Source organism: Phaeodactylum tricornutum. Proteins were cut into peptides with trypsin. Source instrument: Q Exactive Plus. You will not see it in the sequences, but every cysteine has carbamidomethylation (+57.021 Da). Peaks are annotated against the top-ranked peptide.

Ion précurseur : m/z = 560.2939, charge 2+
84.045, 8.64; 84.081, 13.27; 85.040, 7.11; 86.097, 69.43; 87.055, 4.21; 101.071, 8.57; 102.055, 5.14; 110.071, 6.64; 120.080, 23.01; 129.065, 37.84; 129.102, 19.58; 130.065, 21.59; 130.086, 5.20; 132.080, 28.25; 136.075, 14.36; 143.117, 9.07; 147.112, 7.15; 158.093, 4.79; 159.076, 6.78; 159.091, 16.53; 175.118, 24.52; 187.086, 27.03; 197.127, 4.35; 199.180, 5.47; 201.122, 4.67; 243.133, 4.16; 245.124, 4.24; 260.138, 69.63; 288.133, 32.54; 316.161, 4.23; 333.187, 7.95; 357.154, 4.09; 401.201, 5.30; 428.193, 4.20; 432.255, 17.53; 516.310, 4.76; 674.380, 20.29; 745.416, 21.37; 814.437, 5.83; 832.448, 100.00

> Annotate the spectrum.
m/z 175.118: y(1) +R
m/z 333.187: y(3) +AS
m/z 432.255: y(4) +V
m/z 674.380: y(6) +LE
m/z 745.416: y(7) +A
m/z 832.448: y(8) +S
m/z 288.133: b(2) +TW
m/z 158.093: y(1)-NH3
m/z 245.124: y(2)-NH3
m/z 316.161: y(3)-NH3
m/z 814.437: y(8)-H2O
m/z 357.154: b(3)-H2O
m/z 428.193: b(4)-H2O
m/z 260.138: a(2)
m/z 159.076: SA internal
m/z 243.133: LE internal
m/z 401.201: SALE internal
m/z 84.045: immonium E-H2O
m/z 86.097: immonium L/I
m/z 102.055: immonium E
m/z 159.091: immonium W

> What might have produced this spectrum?
* TWSALEVASR (prob. 0.99)

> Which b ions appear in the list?
b2.

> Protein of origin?
Imidazole glycerol phosphate synthase hisHF (PHATRDRAFT_19324, B7FVQ7), residues 342 to 351.

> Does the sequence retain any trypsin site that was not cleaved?
There are none.